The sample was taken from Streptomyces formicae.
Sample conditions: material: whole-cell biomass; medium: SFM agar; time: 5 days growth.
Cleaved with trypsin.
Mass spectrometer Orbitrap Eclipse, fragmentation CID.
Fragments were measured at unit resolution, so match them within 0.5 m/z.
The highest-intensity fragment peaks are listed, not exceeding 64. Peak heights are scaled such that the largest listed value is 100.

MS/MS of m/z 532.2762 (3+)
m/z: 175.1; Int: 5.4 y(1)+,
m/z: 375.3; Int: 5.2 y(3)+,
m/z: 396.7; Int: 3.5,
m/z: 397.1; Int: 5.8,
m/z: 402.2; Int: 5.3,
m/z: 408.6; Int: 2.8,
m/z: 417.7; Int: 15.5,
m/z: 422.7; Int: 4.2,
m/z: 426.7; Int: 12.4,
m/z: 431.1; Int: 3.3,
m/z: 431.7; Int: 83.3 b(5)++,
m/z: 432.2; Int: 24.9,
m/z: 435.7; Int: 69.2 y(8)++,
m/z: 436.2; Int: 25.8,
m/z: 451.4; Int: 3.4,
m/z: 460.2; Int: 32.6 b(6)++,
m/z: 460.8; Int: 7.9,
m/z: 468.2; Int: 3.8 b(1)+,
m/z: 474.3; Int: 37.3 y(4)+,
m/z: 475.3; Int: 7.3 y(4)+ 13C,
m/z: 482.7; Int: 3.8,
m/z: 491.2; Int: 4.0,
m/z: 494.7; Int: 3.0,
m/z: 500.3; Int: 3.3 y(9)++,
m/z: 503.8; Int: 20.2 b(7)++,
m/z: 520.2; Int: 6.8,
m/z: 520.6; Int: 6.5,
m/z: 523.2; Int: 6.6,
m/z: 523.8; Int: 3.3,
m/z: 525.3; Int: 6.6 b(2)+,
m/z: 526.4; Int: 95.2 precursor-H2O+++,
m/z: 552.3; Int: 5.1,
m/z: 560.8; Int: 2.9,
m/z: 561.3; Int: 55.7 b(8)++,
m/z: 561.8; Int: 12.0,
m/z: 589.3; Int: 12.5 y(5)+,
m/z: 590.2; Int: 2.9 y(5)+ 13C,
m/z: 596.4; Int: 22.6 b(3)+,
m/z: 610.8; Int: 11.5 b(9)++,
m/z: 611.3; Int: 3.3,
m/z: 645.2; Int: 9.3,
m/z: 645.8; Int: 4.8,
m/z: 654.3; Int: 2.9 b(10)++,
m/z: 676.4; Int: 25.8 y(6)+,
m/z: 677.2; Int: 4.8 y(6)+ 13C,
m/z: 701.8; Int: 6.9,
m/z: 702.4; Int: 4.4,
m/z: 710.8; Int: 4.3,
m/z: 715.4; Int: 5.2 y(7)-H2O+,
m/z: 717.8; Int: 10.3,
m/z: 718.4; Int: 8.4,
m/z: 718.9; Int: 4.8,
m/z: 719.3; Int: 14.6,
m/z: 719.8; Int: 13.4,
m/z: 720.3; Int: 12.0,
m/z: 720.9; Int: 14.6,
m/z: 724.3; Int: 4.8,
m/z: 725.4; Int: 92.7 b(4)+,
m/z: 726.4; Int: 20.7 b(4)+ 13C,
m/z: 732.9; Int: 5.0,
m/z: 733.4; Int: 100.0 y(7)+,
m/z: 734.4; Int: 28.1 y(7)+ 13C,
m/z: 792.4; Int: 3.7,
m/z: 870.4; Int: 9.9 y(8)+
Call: [TMTpro]-YGAEHGSDVSLR 99%
PTMs: a TMTpro tag on the N-terminus | Formula: C62[13C]7H108N18[15N]2O23 | Error: -0.3 ppm | Share of listed intensity explained: 72% | Bond coverage: 11 of 11 | Protein match: Alanine--tRNA ligase (alaS, A0A291Q3J4) | Species: Streptomyces formicae | Order not shown by the fragments: none